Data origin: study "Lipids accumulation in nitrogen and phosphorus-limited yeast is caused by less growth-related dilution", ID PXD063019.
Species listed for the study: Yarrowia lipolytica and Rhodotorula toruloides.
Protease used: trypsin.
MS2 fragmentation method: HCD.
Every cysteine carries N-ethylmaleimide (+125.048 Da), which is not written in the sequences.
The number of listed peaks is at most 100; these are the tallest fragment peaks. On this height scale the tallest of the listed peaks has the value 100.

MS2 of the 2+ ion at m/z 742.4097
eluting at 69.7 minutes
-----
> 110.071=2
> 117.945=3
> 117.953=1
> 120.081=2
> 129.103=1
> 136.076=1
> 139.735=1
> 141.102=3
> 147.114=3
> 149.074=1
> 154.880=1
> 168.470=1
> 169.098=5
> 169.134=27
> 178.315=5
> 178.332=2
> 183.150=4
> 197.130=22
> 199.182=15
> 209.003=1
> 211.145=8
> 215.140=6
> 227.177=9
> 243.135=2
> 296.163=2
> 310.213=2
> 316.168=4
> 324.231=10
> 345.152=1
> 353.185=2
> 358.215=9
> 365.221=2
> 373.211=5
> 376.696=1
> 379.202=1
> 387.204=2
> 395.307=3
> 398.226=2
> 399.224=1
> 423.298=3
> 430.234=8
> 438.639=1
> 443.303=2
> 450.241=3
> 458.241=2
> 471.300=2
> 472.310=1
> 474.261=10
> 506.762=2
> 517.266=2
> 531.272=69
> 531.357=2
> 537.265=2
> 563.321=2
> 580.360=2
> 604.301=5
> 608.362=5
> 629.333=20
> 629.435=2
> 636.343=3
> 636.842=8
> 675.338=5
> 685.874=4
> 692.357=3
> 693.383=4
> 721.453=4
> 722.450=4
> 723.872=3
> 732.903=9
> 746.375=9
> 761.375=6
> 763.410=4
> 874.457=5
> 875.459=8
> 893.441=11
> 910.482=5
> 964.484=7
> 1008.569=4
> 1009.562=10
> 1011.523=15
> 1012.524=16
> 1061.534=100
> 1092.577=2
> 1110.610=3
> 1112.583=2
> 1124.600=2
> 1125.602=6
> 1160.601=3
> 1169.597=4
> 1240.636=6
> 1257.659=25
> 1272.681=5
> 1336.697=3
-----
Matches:
  LLPVPAFAASSPGEK (0.98)
PTMs: none
Elemental formula: C69H110N16O20
Calculated monoisotopic mass: 1482.8082 Da
Precursor mass error: -2.3 ppm
Matched intensity: 63%
Taxon: Rhodotorula toruloides
Measured neutral mass: 1482.805 Da
Annotated peaks:
120.081  imm F
129.103  y1-H2O
141.102  internal-PA-CO
147.114  y1
169.098  internal-PA
169.134  internal-PV-CO
183.150  internal-LP-CO
197.130  internal-PV
199.182  a2
211.145  internal-LP
227.177  b2
310.213  internal-LPV
316.168  internal-PAF
324.231  b3
365.221  internal-PVPA
387.204  internal-PAFA
395.307  a4
423.298  b4
430.234  y4
458.241  internal-PAFAA
517.266  y5
531.272  y11^2
604.301  y6
629.333  y13^2
675.338  y7
685.874  y14^2
746.375  y8
893.441  y9
964.484  y10
1061.534  y11
1160.601  y12
1240.636  y13-NH3
1257.659  y13
Another precursor seems to contribute: ELAGTTFAEIAMTK (2+), giving b2 243.135, y3 379.202, y4 450.241, y7 763.410, y8 910.482, y9 1011.523, y11 1169.597